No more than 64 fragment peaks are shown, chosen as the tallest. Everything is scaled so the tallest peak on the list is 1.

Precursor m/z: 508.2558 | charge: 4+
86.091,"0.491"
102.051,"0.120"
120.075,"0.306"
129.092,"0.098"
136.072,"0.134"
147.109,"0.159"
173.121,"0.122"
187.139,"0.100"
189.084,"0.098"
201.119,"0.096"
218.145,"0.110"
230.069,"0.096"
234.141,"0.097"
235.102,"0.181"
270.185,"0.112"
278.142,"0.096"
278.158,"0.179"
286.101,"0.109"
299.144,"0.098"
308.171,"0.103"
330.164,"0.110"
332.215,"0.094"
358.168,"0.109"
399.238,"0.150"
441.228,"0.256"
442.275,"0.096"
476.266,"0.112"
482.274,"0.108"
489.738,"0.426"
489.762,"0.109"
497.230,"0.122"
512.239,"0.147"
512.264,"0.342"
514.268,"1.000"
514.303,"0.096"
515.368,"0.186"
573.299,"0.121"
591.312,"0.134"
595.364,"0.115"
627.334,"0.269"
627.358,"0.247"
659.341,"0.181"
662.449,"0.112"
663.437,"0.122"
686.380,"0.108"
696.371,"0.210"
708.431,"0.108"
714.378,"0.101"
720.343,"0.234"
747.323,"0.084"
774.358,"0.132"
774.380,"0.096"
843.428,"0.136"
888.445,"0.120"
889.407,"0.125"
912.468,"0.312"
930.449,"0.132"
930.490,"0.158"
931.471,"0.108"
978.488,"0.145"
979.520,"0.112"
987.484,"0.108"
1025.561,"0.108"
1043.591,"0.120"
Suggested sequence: RLEDLSESIVNDFAYMK
Est. probability: 99%
Mass error: +5.6 ppm
Share of listed intensity explained: 34%
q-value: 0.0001
Precursor neutral mass: 2028.994 Da
Residues the ladder does not order: R1-E3, V10-N11, M16-K17
Marked peaks: y2+ 278.158, y5++ 330.164, b3+ 399.238, y3+ 441.228, b4-NH3+ 497.230, y4+ 512.264, b4+ 514.268, b5+ 627.358, b6-H2O+ 696.371, b6+ 714.378, y6+ 774.358, b7+ 843.428, b8-H2O+ 912.468, b8+ 930.449, y8+ 987.484

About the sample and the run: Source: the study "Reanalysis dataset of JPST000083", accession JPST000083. Species of origin: Homo sapiens. Deep proteome profiling of a human induced pluripotent stem cell line by single-shot LC-MS/MS on a two-meter monolithic silica C18 capillary column without prefractionation. there are no experimental groups. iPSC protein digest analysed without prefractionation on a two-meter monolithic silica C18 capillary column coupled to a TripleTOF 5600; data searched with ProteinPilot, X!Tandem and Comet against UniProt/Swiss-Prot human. Sample details: strain: 414C2 induced pluripotent stem cell line; material: cells. Proteins were proteolysed with trypsin. For these measurements the instrument was TripleTOF 5600.